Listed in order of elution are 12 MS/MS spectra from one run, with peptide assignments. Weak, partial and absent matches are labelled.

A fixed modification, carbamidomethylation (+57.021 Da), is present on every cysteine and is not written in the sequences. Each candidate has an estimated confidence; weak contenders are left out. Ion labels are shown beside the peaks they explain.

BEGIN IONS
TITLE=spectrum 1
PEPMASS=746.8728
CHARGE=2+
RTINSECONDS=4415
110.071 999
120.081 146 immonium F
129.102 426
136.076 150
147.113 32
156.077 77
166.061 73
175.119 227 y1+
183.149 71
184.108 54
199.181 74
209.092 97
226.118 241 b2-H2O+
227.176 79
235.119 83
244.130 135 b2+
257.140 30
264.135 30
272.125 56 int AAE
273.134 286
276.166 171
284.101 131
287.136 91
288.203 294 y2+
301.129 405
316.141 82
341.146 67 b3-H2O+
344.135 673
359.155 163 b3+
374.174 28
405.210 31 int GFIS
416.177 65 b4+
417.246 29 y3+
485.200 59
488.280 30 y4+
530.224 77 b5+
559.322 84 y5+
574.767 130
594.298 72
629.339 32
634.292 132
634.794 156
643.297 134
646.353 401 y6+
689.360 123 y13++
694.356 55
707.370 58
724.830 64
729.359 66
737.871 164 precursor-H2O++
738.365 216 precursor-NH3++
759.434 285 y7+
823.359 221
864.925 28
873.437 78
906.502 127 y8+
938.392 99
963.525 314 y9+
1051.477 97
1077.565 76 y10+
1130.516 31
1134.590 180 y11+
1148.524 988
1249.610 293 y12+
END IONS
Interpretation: DKDGNGFISAAELR
Posterior probability: 0.99
Backbone bonds with an ion: 13 of 13 | Observed mass: 1491.731 Da | Peptide ends: one end was not made by the enzyme

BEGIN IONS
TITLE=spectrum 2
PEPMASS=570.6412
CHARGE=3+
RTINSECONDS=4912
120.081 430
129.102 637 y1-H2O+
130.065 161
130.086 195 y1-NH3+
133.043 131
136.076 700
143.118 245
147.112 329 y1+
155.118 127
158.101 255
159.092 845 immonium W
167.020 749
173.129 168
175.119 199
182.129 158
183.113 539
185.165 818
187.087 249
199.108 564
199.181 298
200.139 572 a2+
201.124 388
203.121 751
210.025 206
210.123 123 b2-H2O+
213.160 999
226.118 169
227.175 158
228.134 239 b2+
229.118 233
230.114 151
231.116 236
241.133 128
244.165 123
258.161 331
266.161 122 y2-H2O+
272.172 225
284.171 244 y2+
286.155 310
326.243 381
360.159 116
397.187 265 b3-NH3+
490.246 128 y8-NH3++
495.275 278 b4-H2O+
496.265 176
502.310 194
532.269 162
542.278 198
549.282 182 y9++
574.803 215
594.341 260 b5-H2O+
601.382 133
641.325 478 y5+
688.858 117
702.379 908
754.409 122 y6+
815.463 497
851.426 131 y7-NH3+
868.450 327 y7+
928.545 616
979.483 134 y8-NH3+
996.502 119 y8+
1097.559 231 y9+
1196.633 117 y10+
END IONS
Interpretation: QVWVVTQNIDELHK as its M+1 isotope
Posterior probability: 0.99
Backbone bonds with an ion: 9 of 13 | Observed mass: 1708.902 Da (M+1 peak)

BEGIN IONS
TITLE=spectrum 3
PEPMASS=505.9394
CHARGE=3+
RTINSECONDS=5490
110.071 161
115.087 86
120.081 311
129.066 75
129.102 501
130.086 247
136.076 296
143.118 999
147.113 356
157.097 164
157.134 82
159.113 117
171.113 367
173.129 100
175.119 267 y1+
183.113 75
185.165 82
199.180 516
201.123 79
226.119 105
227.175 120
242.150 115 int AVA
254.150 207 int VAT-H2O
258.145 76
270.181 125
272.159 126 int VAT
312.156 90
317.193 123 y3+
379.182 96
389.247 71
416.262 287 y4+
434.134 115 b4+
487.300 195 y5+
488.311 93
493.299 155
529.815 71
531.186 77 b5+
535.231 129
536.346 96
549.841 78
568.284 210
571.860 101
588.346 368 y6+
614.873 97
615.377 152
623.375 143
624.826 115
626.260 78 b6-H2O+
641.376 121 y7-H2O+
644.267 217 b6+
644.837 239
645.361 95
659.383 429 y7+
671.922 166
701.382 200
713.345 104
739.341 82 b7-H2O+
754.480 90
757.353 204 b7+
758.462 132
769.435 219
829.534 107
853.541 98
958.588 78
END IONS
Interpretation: CGDTPILVATAVAAR as its M+1 isotope
Posterior probability: 0.99
Backbone bonds with an ion: 10 of 14 | Observed mass: 1514.796 Da (M+1 peak)

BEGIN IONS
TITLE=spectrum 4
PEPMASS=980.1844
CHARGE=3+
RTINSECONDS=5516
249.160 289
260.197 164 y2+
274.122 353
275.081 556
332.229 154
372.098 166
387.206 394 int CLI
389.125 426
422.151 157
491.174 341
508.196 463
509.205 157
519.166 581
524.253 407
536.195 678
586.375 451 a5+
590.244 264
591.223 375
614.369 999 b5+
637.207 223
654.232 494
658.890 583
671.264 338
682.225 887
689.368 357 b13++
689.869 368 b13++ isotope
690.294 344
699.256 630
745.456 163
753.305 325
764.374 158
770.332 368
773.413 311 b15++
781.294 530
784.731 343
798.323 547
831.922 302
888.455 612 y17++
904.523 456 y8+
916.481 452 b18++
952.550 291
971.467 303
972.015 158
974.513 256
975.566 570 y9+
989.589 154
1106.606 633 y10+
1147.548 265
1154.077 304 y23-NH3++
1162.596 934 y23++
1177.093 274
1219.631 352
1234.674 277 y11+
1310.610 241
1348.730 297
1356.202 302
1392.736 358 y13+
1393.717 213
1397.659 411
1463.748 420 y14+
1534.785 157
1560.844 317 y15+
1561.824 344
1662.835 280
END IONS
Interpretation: KVCLIPVSAHGTNPASAQMAGFNVQVIK as its M+1 isotope
Posterior probability: 0.90
Backbone bonds with an ion: 10 of 27 | Observed mass: 2937.531 Da (M+1 peak)

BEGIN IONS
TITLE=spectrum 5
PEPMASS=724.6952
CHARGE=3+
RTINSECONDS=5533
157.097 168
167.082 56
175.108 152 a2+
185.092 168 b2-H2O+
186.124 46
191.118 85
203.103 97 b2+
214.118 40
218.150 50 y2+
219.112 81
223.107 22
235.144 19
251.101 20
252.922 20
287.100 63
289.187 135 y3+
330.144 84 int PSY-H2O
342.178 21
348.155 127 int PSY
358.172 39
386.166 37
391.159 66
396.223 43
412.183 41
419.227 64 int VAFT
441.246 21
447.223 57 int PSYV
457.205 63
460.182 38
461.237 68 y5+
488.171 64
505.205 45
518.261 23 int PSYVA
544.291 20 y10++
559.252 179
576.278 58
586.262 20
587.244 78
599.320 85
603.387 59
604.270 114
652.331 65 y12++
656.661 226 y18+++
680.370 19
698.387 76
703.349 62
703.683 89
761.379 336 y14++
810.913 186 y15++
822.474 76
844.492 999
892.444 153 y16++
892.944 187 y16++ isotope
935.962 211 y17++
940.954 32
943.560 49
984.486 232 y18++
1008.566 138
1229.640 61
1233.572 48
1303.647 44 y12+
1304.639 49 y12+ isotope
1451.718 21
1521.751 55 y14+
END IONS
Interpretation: TTPSYVAFTDEERLVGDAAK as its M+2 isotope
Posterior probability: 0.99
Backbone bonds with an ion: 10 of 19 | Observed mass: 2171.064 Da (M+2 peak)

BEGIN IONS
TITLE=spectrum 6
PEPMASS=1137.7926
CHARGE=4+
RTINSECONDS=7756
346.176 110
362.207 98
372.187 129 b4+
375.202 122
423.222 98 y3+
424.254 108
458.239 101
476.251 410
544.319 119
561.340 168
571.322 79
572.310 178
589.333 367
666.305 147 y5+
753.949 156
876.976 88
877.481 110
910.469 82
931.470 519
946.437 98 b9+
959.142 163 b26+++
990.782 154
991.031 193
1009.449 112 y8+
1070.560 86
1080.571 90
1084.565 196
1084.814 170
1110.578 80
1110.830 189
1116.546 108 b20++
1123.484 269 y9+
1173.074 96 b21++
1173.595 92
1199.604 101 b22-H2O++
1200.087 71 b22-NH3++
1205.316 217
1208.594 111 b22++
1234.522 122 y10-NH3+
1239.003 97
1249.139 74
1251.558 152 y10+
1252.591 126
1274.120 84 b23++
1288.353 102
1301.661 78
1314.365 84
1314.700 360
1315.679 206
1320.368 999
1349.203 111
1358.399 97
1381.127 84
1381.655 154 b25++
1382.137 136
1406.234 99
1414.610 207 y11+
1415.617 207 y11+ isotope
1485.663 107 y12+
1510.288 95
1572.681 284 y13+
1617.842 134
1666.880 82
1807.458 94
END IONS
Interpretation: SGINPFDSQEAKPYKN(+0.98)DPEILAMTNLVSAYQNDDINEFEK as its M+2 isotope
Posterior probability: 0.75
Alternatives: SGINPFDSQ(+0.98)EAKPYKNDPEILAMTNLVSAYQNDDINEFEK as its M+2 isotope [0.05]
Observed mass: 4547.141 Da (M+2 peak)

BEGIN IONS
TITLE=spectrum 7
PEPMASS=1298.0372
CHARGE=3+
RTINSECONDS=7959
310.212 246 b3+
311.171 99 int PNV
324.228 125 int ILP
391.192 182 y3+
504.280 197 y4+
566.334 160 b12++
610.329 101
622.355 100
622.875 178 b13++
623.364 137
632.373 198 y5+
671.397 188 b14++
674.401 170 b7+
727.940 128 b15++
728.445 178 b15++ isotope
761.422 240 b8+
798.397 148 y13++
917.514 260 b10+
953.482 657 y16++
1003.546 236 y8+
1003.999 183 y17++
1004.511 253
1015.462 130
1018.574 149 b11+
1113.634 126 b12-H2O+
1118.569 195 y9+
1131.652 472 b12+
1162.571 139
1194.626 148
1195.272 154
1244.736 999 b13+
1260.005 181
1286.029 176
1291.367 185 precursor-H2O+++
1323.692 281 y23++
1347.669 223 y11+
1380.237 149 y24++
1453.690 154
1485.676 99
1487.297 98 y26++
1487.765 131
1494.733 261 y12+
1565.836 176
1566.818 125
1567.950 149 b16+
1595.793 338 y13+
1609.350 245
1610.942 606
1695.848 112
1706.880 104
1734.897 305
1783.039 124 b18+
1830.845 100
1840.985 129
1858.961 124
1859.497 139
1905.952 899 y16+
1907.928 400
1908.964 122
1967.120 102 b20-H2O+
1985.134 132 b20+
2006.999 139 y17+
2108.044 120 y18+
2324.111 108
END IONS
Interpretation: IPVIGGHSGVTILPLLSQTTPNVTFTQDELEKLTDR as its M+2 isotope
Posterior probability: 0.80
Alternatives: IPVIGGHSGVTILPLLSQ(+0.98)TTPNVTFTQDELEKLTDR as its M+1 isotope [0.20]
Deamidation and a 13C precursor both add about 1 Da.
Observed mass: 3891.090 Da (M+2 peak)

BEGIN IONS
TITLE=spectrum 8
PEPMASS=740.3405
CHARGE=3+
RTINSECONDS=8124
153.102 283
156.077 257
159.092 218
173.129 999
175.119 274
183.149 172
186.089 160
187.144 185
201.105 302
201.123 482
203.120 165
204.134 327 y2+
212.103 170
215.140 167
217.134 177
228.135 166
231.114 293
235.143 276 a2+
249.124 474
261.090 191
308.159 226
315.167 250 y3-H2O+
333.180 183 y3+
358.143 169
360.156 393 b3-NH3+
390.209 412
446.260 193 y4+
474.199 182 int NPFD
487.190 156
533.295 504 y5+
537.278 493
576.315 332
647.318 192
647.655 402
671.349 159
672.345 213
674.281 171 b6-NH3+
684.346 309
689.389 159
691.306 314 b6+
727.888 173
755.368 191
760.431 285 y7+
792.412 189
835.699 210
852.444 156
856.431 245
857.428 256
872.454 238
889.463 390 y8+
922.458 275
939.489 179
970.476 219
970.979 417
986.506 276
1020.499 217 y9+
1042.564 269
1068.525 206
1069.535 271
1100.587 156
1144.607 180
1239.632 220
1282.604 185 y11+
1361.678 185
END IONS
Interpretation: VYNAENPFDFMENISLEGK as its M+2 isotope
Posterior probability: 0.60
Alternatives: VYNAEN(+0.98)PFDFMENISLEGK as its M+1 isotope [0.25]; VYN(+0.98)AENPFDFMENISLEGK as its M+1 isotope [0.05]
Deamidation and a 13C precursor both add about 1 Da.
Observed mass: 2218.000 Da (M+2 peak)

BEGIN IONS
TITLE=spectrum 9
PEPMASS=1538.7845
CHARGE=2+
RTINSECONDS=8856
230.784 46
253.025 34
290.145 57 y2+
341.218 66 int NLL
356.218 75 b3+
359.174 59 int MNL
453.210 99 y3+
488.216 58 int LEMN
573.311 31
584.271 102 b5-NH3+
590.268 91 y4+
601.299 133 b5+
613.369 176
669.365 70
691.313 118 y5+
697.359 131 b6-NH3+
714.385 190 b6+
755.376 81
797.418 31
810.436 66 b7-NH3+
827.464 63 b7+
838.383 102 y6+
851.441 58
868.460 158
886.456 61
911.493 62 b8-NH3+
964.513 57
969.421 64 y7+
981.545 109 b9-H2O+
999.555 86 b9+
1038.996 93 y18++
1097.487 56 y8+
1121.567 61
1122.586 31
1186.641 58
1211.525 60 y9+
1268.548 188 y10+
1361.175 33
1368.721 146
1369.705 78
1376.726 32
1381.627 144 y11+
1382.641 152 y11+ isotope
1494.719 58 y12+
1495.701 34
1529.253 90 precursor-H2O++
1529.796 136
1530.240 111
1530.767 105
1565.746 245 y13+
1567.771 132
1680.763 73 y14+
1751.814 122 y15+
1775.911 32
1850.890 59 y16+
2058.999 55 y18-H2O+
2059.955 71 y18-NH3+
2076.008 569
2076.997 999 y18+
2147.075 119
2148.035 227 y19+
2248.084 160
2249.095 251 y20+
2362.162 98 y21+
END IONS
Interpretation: LLEMNLLTAPQ(+0.98)VADAILGNQMFTHYDR as its M+1 isotope
Posterior probability: 0.60
Alternatives: LLEMNLLTAPQVADAILGNQMFTHYDR as its M+2 isotope [0.25]
Deamidation and a 13C precursor both add about 1 Da.
Observed mass: 3075.554 Da (M+1 peak)

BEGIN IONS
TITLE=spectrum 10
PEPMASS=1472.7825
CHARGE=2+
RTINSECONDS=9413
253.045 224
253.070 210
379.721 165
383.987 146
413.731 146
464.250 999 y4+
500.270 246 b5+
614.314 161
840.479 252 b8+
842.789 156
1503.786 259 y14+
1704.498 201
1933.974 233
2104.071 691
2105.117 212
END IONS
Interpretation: AITDVINIGIGGSDLGPLMVTEALQPYGK as its M+2 isotope
Posterior probability: 0.60
Observed mass: 2943.550 Da (M+2 peak)

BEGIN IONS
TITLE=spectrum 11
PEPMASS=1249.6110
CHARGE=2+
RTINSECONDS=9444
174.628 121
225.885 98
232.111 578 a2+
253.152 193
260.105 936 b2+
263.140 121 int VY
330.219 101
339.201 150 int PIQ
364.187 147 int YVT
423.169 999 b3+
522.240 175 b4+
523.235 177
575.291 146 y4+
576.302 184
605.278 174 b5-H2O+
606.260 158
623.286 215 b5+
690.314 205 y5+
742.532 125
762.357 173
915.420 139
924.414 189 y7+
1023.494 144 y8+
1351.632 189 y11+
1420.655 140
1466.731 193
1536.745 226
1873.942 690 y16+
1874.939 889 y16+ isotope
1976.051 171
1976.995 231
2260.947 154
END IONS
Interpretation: CVYVTPIQALAEQVYADWQNK as its M+2 isotope
Posterior probability: 0.65
Alternatives: CVYVTPIQ(+0.98)ALAEQVYADWQNK as its M+1 isotope [0.20]; CVYVTPIQALAEQ(+0.98)VYADWQNK as its M+1 isotope [0.05]
Deamidation and a 13C precursor both add about 1 Da.
Observed mass: 2497.207 Da (M+2 peak)

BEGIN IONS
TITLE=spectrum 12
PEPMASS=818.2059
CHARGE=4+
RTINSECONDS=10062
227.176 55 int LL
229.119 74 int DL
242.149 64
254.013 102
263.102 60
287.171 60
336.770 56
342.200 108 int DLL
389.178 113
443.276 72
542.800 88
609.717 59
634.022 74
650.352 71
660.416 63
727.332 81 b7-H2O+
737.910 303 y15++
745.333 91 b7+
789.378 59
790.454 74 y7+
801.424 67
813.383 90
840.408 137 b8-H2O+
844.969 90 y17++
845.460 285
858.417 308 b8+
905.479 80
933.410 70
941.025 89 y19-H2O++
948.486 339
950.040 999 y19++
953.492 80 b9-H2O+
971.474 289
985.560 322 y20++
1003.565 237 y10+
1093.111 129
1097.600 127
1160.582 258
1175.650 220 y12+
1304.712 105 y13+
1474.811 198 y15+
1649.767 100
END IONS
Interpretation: SEATQDLLLLDVAPLTLGLETAGGVMTAAIKR as its M+2 isotope
Posterior probability: 0.90
Backbone bonds with an ion: 10 of 31 | Observed mass: 3268.794 Da (M+2 peak)

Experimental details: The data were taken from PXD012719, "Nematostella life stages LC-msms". Sampled organism(s): Nematostella vectensis. Digested with trypsin. The mass spectrometer used was Q Exactive, with HCD as the fragmentation method.